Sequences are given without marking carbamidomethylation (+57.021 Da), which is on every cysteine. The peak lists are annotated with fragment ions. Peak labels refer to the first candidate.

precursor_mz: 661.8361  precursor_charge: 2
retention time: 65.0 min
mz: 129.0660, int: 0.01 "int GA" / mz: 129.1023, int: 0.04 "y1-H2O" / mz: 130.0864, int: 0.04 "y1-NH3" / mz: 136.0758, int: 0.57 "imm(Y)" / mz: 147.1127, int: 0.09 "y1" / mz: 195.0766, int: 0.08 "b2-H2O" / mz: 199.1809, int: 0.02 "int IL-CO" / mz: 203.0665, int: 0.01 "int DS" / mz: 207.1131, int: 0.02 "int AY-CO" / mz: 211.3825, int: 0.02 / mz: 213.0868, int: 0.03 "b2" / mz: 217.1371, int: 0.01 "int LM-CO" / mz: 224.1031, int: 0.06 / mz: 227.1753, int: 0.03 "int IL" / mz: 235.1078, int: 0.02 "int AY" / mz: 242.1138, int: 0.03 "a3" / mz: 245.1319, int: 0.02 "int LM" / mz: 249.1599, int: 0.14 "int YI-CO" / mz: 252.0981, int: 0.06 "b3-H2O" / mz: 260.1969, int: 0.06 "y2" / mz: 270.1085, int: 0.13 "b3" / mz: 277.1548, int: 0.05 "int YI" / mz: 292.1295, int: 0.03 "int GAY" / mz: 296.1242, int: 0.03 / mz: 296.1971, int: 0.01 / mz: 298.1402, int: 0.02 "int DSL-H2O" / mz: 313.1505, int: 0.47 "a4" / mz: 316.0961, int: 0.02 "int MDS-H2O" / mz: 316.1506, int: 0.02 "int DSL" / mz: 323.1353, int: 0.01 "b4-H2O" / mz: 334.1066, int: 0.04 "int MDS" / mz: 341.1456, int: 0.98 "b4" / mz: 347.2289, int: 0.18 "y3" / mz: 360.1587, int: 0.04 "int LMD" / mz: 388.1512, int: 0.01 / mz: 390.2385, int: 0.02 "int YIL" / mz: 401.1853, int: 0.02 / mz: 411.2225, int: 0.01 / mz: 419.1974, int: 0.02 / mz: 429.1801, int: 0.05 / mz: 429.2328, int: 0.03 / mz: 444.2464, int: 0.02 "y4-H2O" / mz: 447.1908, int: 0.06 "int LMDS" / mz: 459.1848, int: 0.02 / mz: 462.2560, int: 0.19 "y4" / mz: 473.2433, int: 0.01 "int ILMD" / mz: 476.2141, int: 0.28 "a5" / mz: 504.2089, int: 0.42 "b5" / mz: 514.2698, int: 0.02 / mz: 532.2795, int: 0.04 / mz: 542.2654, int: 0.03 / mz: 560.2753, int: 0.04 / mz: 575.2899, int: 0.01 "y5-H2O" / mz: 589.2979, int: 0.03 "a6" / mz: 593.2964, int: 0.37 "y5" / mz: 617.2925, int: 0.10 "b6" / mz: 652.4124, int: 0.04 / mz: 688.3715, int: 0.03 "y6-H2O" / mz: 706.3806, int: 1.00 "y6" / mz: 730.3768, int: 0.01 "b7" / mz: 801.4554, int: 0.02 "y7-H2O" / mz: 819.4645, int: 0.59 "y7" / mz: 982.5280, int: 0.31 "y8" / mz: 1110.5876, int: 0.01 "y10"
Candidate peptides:
1. [Gln->pyro-Glu]-QTGAYILMDSLK - 99%
Chemical formula: C59H95N13O19S
Mass error: -0.9 ppm
Share of listed intensity explained: 94%
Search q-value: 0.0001
Protein match: Acetolactate synthase (ilvG, P73913)
Location: 21-32
Neutral mass: 1321.658 Da

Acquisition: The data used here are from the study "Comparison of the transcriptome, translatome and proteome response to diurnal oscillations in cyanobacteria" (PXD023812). Sample: Synechocystis sp. PCC 6803 substr. GT-I. Sample conditions: strain: PCC 6803 substrain GT-I; material: cells; medium: BG-11; setting: turbidostat photobioreactor, artificial day-night light regime, 7% CO2. Peptides were generated by digestion with trypsin. Mass spectrometer: Q Exactive HF. Fragmentation method: HCD.